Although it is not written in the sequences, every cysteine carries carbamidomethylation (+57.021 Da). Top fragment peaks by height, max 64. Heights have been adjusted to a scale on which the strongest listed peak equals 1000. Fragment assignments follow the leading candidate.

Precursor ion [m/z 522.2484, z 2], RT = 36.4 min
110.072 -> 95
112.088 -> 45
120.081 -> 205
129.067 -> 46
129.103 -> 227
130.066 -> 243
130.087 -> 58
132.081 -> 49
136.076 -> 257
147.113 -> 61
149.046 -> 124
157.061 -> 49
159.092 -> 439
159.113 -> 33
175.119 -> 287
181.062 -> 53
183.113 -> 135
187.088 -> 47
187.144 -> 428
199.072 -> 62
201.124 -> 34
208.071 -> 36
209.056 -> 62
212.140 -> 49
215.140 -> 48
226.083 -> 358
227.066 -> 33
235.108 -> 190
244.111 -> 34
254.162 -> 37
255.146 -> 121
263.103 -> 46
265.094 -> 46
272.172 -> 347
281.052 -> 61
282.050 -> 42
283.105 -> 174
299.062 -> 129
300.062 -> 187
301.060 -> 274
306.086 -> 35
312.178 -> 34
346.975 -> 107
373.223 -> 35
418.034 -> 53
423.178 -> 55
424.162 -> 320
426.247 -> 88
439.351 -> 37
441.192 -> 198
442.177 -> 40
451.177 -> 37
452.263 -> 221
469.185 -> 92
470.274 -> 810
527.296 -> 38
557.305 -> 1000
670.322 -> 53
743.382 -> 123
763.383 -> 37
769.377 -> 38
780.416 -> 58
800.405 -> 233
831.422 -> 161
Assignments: 112.088 [imm. R-NH3] | 159.092 [imm. W] | 175.119 [y1] | 226.083 [b2-H2O] | 227.066 [b2-NH3] | 244.111 [internal-GW] | 254.162 [y2-H2O] | 255.146 [y2-NH3] | 272.172 [y2] | 283.105 [b3-H2O] | 373.223 [y3] | 452.263 [y4-H2O] | 469.185 [b4-H2O] | 470.274 [y4] | 557.305 [y5] | 743.382 [y6] | 800.405 [y7]
Best match: ENGWSPTPR - firm
Modified residues: none
Monoisotopic mass: 1042.4832 Da
Precursor error: -0.9 ppm
Share of listed intensity explained: 48%
Cleavages seen: 7 of 8
Source protein: Complement factor H (CFH, P08603)
Protein positions: 433-441
Taxon: Homo sapiens
Neutral mass: 1042.482 Da

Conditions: Species of origin: Homo sapiens. Fragmentation | HCD.